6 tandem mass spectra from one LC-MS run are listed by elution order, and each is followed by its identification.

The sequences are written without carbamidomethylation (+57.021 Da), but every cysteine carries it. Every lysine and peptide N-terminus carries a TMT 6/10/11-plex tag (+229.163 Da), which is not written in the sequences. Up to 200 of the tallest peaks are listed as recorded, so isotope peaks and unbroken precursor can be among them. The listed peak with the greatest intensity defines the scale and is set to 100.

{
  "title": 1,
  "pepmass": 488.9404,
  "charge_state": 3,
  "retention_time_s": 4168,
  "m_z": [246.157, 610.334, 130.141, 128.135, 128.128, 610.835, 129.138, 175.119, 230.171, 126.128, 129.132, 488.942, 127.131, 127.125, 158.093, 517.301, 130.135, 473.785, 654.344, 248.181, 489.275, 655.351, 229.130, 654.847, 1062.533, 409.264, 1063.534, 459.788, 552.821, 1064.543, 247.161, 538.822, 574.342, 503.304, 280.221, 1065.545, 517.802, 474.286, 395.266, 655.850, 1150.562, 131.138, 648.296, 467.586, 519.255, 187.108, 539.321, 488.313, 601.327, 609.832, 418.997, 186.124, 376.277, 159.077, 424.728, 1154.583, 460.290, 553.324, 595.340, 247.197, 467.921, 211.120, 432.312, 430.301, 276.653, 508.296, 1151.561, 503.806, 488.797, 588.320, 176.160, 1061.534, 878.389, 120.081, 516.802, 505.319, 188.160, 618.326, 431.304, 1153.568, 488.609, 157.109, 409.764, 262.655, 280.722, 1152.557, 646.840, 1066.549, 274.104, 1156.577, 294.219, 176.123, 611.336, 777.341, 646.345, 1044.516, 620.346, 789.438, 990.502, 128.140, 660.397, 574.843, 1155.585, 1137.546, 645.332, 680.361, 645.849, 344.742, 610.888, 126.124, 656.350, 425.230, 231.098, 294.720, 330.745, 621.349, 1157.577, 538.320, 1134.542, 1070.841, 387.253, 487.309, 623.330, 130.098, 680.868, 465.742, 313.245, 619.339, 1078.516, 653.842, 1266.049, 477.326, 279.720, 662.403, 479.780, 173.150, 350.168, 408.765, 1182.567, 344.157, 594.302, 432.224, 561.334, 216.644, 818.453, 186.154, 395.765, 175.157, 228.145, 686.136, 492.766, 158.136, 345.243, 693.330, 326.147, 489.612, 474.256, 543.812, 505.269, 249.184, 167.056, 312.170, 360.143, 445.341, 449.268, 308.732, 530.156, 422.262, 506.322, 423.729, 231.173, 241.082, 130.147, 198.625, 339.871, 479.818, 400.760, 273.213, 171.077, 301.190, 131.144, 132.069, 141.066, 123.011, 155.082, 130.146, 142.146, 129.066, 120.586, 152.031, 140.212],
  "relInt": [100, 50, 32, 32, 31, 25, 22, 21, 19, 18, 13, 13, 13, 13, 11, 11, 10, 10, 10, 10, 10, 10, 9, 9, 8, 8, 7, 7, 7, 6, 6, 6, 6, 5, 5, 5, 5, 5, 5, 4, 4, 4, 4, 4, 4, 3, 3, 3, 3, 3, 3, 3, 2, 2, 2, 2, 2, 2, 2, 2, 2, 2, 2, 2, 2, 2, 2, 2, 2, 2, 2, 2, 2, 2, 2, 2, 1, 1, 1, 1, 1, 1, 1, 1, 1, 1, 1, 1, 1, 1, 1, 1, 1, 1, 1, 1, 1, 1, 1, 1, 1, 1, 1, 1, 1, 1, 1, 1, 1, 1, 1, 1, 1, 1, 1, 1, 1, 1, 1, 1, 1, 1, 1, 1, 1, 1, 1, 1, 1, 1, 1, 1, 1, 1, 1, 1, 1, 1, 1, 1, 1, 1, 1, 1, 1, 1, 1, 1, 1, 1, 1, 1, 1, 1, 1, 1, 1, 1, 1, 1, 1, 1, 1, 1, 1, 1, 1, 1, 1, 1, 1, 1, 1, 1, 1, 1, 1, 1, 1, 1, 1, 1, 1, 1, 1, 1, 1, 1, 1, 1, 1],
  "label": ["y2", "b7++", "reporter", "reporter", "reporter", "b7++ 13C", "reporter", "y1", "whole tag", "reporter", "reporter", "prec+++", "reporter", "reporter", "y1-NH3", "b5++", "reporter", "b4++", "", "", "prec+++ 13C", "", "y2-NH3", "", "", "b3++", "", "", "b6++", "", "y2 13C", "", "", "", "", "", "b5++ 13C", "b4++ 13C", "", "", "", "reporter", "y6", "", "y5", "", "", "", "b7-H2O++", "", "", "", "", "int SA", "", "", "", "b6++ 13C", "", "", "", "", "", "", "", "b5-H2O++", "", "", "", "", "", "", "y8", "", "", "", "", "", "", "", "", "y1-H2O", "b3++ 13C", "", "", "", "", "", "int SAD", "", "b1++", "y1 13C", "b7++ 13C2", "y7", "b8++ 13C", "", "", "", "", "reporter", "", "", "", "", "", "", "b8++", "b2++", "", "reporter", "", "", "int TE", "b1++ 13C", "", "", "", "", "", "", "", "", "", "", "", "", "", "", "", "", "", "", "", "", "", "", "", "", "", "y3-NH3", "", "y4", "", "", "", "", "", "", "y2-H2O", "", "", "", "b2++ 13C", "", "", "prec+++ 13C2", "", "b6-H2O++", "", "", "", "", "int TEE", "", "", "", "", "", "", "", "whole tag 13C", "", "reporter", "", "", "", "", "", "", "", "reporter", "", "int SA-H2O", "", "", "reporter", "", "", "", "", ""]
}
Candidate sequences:
1. KTEESADAR | 0.99
Modifications: only the fixed ones
Protein: Laminin subunit beta-1 (LAMB1, P07942)
Location: 1708-1716

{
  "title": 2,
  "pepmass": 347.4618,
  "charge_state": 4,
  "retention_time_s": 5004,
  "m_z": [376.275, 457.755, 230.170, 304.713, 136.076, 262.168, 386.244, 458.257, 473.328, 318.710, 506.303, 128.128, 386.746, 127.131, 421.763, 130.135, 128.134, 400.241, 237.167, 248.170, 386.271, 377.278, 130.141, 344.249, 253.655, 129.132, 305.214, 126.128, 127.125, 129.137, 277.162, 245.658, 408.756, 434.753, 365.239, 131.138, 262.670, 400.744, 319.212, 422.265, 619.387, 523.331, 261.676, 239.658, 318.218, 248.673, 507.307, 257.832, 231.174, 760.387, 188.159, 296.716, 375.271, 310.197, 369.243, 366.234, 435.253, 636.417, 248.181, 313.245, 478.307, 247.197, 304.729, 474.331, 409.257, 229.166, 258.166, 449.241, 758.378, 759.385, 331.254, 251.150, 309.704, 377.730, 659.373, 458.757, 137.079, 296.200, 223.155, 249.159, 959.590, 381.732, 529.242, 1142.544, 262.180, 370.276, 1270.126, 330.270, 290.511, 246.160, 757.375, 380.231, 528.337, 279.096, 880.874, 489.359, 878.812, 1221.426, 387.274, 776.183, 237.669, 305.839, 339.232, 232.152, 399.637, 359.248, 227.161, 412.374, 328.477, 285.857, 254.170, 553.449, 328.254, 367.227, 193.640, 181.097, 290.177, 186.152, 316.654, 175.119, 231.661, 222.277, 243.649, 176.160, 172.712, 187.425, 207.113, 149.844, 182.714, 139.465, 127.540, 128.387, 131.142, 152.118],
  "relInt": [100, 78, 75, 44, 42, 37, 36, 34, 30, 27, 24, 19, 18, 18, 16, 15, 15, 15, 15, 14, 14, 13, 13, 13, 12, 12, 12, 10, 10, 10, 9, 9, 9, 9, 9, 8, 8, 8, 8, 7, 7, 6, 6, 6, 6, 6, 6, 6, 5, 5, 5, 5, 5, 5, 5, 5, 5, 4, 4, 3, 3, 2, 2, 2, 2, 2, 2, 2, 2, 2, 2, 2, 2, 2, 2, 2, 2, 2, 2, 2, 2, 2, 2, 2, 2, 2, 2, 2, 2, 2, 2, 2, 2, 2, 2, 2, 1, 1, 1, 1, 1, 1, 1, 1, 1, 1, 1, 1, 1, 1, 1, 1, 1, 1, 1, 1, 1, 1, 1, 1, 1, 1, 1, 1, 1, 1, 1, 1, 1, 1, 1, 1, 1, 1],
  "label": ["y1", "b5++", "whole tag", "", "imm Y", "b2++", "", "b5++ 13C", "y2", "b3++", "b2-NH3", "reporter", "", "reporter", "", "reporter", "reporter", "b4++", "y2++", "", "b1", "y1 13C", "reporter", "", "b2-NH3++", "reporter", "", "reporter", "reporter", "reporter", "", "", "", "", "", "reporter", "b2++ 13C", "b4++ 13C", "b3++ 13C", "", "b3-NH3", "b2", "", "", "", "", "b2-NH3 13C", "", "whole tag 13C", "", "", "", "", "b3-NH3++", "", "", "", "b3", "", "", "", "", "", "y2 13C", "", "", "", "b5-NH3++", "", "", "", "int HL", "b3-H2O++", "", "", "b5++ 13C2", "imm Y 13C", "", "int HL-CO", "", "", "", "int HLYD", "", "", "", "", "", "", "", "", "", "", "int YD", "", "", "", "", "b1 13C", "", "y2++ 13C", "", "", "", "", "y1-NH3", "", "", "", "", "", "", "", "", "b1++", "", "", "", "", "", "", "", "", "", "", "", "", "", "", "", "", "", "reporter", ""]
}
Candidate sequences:
1. RHLYDPK | 0.99
Modifications: only the fixed ones

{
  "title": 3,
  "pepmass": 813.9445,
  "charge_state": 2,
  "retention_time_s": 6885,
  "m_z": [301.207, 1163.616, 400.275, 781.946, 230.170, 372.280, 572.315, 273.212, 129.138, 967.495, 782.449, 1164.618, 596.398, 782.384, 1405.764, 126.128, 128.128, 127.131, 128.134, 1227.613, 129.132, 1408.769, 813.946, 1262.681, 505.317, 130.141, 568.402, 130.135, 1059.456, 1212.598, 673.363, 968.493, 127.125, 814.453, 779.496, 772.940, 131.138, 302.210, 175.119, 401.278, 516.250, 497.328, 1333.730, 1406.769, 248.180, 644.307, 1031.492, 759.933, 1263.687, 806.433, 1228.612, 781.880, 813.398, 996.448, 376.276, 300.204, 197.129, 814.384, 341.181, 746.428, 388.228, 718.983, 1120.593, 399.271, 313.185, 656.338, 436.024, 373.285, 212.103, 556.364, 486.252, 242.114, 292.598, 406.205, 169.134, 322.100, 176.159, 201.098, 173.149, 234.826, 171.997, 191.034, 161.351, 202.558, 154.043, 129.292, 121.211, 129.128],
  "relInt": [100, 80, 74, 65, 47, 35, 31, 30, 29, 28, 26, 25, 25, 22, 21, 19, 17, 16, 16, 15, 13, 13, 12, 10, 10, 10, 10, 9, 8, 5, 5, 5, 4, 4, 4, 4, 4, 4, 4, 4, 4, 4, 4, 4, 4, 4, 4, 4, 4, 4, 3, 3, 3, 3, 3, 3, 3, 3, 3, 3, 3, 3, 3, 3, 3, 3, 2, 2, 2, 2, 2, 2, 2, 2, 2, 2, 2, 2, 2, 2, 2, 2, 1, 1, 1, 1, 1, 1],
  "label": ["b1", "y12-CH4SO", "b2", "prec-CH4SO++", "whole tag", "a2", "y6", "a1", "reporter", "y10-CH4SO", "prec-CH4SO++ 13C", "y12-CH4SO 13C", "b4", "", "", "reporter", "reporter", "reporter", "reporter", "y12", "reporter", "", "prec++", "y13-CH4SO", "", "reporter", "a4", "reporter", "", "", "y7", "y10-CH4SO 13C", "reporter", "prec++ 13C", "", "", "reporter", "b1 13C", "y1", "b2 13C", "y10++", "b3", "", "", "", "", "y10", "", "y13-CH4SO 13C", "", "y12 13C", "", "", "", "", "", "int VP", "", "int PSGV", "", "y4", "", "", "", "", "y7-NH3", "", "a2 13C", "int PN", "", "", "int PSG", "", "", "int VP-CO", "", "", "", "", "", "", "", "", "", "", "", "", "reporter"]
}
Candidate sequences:
1. AVPVPNM[Oxidation]TPSGVGR | 0.99
Modifications: oxidation on M7
Protein: Pyridoxal-dependent decarboxylase domain-containing protein 1 (PDXDC1, Q6P996)
Location: 407-420

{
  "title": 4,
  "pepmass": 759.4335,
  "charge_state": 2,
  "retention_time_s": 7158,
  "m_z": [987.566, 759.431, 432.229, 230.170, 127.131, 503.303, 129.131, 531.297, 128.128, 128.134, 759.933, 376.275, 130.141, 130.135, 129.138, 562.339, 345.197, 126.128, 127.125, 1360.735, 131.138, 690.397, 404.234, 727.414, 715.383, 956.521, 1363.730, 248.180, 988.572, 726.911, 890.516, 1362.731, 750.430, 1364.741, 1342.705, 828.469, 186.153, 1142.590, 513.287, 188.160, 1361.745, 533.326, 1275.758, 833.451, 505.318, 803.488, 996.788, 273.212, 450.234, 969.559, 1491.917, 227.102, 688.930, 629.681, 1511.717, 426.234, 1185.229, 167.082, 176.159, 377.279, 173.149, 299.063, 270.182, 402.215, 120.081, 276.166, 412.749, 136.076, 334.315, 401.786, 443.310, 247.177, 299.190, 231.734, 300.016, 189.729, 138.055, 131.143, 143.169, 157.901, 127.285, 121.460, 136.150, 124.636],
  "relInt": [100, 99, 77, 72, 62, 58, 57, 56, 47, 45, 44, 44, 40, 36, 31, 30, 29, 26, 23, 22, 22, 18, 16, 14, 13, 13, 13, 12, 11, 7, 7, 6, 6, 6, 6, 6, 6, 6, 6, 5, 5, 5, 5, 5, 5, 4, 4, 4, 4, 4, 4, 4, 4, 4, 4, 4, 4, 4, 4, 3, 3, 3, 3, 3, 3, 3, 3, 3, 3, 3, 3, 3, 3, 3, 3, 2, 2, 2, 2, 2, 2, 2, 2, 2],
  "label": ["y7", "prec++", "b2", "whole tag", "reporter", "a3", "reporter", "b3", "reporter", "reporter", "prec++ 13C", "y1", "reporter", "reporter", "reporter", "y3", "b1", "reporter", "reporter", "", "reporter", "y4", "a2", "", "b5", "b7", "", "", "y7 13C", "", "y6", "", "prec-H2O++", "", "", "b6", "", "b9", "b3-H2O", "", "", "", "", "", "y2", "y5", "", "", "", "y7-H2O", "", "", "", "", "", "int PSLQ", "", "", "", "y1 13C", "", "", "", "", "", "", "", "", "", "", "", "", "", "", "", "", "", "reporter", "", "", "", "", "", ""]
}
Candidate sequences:
1. DSVPSLQGEK | 0.99
Modifications: only the fixed ones
Protein: Protein max (MAX, P61244)
Location: 48-57

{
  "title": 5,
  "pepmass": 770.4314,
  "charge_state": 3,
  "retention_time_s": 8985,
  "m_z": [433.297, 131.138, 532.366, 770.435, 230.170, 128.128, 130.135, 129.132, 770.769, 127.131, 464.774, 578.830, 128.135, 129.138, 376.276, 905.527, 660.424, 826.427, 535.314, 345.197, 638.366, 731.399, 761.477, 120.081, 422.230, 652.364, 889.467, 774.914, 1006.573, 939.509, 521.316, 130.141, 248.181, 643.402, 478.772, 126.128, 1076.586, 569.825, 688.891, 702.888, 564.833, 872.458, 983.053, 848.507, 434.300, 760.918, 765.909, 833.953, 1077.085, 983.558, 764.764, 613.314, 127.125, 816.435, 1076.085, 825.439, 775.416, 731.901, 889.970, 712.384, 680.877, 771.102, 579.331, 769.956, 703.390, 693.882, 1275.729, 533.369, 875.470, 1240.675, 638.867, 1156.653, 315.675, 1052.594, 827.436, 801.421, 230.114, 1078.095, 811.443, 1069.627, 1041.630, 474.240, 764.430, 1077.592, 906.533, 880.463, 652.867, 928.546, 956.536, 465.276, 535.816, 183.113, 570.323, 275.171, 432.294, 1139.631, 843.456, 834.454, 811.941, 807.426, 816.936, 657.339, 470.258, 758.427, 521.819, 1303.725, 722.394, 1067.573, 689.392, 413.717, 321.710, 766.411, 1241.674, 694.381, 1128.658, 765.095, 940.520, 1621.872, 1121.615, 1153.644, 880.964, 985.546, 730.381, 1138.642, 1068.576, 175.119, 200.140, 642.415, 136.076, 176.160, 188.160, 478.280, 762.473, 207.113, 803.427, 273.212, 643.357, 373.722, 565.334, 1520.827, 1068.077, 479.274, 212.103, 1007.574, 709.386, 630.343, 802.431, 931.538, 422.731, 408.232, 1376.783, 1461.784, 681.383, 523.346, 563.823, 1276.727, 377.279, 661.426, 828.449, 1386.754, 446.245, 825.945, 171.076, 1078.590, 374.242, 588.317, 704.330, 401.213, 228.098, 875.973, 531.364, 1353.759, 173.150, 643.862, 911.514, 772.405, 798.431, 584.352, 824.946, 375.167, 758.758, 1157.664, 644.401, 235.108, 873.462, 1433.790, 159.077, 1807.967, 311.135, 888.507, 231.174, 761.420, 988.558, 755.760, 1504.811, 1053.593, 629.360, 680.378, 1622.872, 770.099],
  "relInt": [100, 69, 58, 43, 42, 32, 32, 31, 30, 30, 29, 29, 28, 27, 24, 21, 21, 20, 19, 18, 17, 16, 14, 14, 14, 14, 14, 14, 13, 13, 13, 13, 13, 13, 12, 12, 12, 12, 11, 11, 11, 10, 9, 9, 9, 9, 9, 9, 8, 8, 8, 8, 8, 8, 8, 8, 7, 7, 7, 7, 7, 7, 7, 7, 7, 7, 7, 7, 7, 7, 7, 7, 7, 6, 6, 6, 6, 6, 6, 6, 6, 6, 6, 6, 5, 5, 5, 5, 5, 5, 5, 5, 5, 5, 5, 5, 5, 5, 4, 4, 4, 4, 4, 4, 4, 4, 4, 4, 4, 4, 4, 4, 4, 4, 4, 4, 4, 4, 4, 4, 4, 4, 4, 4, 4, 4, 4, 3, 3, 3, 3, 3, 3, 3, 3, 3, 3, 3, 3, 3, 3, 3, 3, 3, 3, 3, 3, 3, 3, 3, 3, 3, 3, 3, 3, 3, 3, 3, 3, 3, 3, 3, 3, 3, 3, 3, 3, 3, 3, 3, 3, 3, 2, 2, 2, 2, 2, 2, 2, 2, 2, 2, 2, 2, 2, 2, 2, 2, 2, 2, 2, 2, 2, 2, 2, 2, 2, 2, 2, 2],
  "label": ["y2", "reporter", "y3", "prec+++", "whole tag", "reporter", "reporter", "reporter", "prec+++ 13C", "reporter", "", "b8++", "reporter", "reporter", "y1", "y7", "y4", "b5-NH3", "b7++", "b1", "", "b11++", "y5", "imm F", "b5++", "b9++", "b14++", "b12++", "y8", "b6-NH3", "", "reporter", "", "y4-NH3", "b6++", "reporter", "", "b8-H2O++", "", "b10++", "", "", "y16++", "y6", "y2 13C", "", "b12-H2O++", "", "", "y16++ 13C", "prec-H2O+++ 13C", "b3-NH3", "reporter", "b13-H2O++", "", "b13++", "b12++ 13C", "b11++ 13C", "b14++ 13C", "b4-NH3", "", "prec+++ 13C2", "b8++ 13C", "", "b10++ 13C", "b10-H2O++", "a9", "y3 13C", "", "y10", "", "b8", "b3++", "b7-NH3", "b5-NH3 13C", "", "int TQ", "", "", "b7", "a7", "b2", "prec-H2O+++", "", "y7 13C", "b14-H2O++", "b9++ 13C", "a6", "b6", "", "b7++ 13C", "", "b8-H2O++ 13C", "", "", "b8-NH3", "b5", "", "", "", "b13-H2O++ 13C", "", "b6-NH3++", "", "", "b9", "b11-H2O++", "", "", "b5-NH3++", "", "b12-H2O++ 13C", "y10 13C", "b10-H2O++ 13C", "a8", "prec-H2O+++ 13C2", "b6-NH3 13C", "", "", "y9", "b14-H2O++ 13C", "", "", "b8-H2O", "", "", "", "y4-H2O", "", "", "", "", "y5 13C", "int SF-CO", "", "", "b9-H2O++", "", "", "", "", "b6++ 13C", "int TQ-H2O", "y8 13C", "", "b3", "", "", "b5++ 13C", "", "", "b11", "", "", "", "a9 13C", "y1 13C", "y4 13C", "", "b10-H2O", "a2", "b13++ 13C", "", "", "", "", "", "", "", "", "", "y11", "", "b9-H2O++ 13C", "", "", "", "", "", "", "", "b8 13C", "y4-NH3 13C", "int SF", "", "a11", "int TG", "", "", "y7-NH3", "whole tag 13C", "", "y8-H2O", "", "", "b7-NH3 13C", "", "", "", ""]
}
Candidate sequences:
1. DERVNLLSFTGSTQVGK | 0.99
Modifications: only the fixed ones
Protein: Alpha-aminoadipic semialdehyde dehydrogenase (ALDH7A1, P49419)
Location: 264-280

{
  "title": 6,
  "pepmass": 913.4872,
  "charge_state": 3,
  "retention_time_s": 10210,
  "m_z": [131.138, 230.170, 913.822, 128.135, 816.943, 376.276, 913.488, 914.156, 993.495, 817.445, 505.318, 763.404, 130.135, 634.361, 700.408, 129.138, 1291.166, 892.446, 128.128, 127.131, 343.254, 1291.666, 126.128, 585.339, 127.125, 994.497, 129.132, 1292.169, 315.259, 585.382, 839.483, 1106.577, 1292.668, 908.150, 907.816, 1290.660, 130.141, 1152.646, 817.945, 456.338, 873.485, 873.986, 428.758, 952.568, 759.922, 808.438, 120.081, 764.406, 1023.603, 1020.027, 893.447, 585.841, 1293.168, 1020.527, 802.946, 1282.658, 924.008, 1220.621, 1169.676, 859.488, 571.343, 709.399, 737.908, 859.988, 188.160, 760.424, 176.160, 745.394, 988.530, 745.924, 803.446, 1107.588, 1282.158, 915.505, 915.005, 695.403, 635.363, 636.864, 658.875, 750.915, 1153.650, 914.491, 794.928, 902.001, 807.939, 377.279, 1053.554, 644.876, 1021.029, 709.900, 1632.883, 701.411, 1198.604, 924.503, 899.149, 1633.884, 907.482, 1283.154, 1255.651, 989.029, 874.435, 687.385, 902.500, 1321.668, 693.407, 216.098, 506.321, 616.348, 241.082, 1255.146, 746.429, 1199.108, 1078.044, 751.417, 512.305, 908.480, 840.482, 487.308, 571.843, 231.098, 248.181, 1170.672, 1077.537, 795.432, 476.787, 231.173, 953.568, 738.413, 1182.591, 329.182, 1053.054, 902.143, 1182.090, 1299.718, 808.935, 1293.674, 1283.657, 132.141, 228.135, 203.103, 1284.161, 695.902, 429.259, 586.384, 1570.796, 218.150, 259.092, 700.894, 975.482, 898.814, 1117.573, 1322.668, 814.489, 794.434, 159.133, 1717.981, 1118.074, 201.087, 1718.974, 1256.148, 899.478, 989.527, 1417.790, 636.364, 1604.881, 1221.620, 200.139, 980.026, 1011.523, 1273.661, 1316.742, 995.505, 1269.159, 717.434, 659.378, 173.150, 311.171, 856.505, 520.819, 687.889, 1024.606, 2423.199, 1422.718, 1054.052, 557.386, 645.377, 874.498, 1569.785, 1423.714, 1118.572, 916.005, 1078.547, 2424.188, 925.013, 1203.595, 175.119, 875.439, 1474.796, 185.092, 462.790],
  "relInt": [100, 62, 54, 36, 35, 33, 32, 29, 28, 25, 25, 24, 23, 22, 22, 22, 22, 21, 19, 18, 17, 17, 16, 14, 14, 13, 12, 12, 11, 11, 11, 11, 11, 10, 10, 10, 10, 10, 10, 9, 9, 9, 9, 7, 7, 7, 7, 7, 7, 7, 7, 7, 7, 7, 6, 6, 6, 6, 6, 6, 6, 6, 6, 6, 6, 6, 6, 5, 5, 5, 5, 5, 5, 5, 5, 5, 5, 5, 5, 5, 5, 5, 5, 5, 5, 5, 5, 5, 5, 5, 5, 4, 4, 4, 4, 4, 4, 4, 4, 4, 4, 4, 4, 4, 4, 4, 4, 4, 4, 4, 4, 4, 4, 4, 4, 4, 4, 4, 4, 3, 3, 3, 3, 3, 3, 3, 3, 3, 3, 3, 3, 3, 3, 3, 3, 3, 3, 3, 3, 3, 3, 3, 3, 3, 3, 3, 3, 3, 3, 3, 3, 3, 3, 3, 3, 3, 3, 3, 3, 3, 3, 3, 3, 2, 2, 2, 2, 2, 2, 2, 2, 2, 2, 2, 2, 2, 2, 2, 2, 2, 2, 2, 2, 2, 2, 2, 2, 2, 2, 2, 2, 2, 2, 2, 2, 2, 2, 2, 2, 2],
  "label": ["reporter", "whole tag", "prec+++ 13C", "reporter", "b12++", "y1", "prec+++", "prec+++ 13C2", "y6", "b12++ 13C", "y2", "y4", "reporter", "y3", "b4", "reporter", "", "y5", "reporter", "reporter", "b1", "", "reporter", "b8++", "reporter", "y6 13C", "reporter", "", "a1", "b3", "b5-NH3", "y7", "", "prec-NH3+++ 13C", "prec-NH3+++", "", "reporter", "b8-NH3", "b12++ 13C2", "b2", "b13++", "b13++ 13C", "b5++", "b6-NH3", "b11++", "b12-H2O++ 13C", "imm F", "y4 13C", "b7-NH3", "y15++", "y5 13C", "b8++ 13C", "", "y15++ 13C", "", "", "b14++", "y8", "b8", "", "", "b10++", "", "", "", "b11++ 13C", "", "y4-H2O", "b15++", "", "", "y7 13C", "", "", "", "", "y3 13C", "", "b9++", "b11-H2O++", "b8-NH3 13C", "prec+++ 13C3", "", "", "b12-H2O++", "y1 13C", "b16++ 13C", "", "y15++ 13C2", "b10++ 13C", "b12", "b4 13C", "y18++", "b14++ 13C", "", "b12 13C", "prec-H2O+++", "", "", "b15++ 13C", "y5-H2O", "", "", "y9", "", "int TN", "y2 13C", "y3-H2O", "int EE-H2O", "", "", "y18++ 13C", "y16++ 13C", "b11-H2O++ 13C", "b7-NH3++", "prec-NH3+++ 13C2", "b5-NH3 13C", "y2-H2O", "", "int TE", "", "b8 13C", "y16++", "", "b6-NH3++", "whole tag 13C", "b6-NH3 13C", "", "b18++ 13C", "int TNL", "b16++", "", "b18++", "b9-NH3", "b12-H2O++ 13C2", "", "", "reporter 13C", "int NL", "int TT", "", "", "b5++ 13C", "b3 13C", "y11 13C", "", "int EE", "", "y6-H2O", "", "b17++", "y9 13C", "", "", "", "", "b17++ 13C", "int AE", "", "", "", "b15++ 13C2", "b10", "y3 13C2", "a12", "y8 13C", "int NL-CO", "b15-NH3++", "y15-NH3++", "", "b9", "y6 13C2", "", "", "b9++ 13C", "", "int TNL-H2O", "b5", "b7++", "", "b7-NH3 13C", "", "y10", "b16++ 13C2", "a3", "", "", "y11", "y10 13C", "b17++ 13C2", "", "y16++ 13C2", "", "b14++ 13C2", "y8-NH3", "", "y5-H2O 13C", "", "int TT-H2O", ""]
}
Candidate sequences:
1. LLEDRIAEFTTNLTEEEEK | 0.99
Modifications: only the fixed ones
Protein: Myosin-9 (MYH9, P35579)
Location: 996-1014

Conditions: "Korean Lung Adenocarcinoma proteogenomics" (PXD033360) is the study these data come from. Sample: Homo sapiens. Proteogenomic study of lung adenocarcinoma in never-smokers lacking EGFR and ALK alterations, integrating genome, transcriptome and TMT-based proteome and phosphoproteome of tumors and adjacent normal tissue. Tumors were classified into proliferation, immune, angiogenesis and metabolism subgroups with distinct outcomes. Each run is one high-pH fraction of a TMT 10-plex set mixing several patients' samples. The digestion used trypsin. Fragmentation: HCD; instrument: Q Exactive.